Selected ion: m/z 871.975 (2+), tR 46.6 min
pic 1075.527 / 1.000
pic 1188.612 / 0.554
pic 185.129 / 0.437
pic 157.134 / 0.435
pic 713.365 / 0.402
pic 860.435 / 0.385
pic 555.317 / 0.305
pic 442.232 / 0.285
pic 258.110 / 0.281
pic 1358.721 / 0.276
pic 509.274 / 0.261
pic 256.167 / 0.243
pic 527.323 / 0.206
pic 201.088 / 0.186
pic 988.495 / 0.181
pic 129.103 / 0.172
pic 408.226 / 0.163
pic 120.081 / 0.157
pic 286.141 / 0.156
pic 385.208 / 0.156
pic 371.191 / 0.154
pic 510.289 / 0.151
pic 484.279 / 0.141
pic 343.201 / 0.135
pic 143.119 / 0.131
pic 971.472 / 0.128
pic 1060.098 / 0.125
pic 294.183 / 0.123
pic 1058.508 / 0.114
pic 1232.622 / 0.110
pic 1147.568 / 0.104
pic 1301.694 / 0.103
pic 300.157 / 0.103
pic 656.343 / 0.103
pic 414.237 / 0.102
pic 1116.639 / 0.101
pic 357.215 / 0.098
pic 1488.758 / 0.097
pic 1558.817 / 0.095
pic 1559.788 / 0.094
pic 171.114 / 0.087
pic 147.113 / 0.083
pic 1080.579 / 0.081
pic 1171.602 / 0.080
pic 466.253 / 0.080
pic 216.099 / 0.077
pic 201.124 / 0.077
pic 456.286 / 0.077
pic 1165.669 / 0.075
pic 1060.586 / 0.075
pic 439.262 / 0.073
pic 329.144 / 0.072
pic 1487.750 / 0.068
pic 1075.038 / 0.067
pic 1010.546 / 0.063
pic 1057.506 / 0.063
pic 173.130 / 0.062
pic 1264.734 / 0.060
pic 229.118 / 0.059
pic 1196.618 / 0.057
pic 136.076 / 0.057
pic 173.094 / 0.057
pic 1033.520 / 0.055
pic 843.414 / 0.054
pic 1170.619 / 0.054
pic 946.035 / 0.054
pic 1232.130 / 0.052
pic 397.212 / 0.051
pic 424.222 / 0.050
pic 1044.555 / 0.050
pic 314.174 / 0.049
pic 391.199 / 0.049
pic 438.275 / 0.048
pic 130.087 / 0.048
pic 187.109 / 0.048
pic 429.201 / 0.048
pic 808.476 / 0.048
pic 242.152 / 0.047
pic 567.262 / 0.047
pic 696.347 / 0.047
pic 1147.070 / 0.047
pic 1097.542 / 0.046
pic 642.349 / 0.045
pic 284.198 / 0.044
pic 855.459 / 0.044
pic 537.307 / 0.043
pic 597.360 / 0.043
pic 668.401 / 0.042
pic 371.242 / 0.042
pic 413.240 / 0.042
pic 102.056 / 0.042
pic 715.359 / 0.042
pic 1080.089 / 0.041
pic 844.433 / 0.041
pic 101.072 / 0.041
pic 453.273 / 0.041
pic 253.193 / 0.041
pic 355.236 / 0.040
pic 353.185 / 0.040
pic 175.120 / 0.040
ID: AIAEGLLSQFGFTNFK
P(correct): 90%
Alternatives: none
PTMs: none
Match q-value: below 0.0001
From protein: O-phosphoserine--tRNA(Cys) ligase (sepS, Q6LZE1)
Taxon: Methanococcus maripaludis
Neutral mass: 1741.935 Da
Residues whose order the peaks leave open: A1-I2
Peak assignments:
y9+ 1075.527
y10+ 1188.612
b2+ 185.129
a2+ 157.134
y6+ 713.365
y7+ 860.435
b6+ 555.317
b5+ 442.232
internal AEG 258.110
y12+ 1358.721
y4+ 509.274
b3+ 256.167
a6+ 527.323
internal AE 201.088
y8+ 988.495
y1-H2O+ 129.103
y3+ 408.226
Imm-F 120.081
b4+ 385.208
internal GL-CO 143.119
y8-NH3+ 971.472
y2+ 294.183
y9-NH3+ 1058.508
y11+ 1301.694
internal EGL 300.157
y5+ 656.343
a5+ 414.237
a4+ 357.215
y13+ isotope 1488.758
internal GL 171.114
y1+ 147.113
internal SQ 216.099
internal LS 201.124
y13+ 1487.750
y9-H2O+ 1057.506
internal LS-CO 173.130
internal AE-CO 173.094
y7-NH3+ 843.414
b5-H2O+ 424.222
internal IAE 314.174
y3-NH3+ 391.199
y1-NH3+ 130.087
y11-H2O++ 642.349
internal GLL 284.198
b6-H2O+ 537.307
b7+ 668.401
internal EGLL 413.240
Imm-E 102.056
Imm-Q 101.072

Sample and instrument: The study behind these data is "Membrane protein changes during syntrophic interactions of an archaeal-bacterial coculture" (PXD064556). Organisms in this study: Nitratidesulfovibrio vulgaris str. Hildenborough and Methanococcus maripaludis S2. Sample conditions: material: whole cells; medium: CCMA medium, anaerobic, 37 °C; time: stationary phase. Protease: trypsin. Acquired on Orbitrap Exploris 480 with HCD.